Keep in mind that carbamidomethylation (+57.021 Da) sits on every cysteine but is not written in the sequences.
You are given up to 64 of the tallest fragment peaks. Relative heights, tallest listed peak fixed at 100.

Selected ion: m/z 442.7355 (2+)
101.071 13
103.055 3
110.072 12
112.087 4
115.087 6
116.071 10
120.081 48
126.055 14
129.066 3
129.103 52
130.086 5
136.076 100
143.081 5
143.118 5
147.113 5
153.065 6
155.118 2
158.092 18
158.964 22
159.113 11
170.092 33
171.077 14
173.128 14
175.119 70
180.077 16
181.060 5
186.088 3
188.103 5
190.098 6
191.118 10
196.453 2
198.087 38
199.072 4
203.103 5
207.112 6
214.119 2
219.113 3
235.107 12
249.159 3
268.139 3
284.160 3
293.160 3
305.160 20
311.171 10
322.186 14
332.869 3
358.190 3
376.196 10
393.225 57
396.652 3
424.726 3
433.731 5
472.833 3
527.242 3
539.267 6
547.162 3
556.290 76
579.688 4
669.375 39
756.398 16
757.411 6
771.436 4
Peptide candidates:
1. QSIYAFR - very high
Elemental formula: C41H61N11O11; Calculated monoisotopic mass: 883.4552 Da; Precursor mass error: +1.4 ppm; Share of listed intensity explained: 65%; Backbone bonds with an ion: 6 of 6; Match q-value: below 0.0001; Residues whose order the peaks leave open: none
Marked peaks:
- 101.071: a1
- 112.087: R-NH3 immonium
- 120.081: F immonium
- 136.076: Y immonium
- 158.092: y1-NH3
- 175.119: y1
- 188.103: a2
- 191.118: int AF-CO
- 198.087: b2-H2O
- 199.072: b2-NH3
- 207.112: int YA-CO
- 219.113: int AF
- 235.107: int YA
- 305.160: y2-NH3
- 311.171: b3-H2O
- 322.186: y2
- 376.196: y3-NH3
- 393.225: y3
- 433.731: precursor-H2O 2+
- 539.267: y4-NH3
- 556.290: y4
- 669.375: y5
- 756.398: y6

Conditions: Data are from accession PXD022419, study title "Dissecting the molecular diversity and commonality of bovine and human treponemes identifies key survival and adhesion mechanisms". The sample: material: cell pellet. The peptides come from proteins digested with trypsin. MS instrument: Q Exactive.